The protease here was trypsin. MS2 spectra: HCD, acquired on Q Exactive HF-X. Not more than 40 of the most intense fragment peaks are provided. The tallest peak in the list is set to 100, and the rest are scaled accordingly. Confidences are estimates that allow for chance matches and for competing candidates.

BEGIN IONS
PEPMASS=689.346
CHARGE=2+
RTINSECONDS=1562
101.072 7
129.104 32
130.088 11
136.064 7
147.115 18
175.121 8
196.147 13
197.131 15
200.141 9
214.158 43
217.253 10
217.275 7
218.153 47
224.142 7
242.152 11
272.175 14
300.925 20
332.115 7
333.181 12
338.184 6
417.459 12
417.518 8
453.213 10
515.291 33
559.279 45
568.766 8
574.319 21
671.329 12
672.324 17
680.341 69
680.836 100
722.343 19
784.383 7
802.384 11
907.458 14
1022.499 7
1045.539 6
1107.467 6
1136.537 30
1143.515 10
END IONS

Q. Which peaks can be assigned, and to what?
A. 147.115 is y1, 218.153 is y2, 333.181 is y3, 559.279 is y5, 722.343 is y6, 907.458 is y8, 1022.499 is y9, 1136.537 is y10, 568.766 is y10++, 242.152 is b2, 129.104 is y1-H2O, 130.088 is y1-NH3, 200.141 is y2-H2O, 224.142 is b2-H2O, 338.184 is b3-H2O, 453.213 is b4-H2O, 802.384 is b7-NH3, 1143.515 is b10-NH3, 101.072 is a1, 214.158 is a2, 680.341 is p-H2O++, 680.836 is p-NH3++

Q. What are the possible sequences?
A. QINDGKYPEDAK
Estimated confidence: almost certain, 99%

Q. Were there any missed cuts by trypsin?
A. Missed cleavages: 1; C-terminal to K6.

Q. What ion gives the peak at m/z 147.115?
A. m/z 147.115 is labelled y1, which refers to the last residue (K), charge 1+.